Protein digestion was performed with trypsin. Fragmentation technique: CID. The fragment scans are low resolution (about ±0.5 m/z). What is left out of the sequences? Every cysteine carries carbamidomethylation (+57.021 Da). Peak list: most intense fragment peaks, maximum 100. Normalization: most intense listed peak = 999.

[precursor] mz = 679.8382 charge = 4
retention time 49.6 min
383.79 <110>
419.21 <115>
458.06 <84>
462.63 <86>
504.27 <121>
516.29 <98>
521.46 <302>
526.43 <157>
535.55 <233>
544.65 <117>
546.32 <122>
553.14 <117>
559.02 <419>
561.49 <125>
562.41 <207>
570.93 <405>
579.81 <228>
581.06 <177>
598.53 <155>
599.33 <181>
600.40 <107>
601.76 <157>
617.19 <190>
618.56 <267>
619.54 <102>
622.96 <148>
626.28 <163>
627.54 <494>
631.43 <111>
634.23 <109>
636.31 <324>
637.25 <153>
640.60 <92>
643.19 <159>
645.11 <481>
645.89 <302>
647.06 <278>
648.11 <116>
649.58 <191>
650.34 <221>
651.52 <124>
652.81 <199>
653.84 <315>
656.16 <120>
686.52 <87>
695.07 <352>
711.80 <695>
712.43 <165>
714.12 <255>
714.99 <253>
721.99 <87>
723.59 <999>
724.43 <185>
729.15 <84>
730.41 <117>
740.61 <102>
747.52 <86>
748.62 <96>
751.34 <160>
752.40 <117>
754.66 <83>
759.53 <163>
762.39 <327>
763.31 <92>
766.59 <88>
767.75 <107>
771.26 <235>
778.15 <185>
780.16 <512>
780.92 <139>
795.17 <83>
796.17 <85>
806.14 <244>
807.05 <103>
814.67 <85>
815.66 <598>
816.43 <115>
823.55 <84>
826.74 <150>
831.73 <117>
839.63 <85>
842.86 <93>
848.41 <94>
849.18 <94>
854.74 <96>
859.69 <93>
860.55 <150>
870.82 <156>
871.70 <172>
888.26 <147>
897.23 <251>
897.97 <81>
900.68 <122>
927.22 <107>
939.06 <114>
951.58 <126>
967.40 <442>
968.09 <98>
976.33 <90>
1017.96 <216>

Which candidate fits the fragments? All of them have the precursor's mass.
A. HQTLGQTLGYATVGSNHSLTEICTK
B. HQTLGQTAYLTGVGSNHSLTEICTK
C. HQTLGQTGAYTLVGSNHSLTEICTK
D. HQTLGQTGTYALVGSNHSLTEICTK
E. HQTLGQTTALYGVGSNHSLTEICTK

HQTLGQTGTYALVGSNHSLTEICTK, option D.

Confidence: 99%
Peak identities: 521.46 (y4), 627.54 (b12-H2O^2), 636.31 (b12^2), 650.34 (y5), 651.52 (y5 M+1), 723.59 (y13^2), 751.34 (y6), 780.16 (y14^2), 815.66 (y15^2), 823.55 (b8), 897.23 (y16^2), 927.22 (b18^2), 951.58 (y8)